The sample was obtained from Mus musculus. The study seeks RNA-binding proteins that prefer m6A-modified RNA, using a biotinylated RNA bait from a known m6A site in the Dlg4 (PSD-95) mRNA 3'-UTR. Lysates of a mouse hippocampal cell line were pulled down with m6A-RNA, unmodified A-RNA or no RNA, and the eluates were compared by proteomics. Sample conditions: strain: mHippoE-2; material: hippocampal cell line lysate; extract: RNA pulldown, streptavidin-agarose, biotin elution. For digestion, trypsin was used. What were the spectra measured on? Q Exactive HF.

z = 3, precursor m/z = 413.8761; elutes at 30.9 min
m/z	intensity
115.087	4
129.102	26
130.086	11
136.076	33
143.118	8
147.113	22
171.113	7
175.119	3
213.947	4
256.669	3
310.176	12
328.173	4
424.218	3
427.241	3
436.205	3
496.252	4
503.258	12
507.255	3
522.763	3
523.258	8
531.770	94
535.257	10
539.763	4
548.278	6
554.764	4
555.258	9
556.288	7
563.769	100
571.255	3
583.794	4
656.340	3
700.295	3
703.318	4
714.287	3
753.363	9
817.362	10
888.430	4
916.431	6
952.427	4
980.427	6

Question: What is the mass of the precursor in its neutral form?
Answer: 1238.606 Da. Working: subtract the proton mass 1.00728 from the m/z, then multiply by 3.

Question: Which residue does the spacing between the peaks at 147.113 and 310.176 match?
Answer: Here the gap is 163.063, a match for tyrosine (Y) with its residue mass of 163.063.

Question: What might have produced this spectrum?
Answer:
#1 LGNRVEM[Oxidation]NYK: secure

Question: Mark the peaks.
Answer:
  563.769 y9++
  531.770 y9-CH4SO++
  136.076 imm(Y)
  129.102 y1-H2O
  147.113 y1
  503.258 y8-CH4SO++
  310.176 y2
  130.086 y1-NH3
  535.257 y8++
  555.258 y9-NH3++
  143.118 a2
  171.113 b2
  328.173 int(GNR)
  554.764 y9-H2O++
  571.255 y4
  427.241 int(GNRV)
  507.255 y4-CH4SO
  700.295 y5
  424.218 y3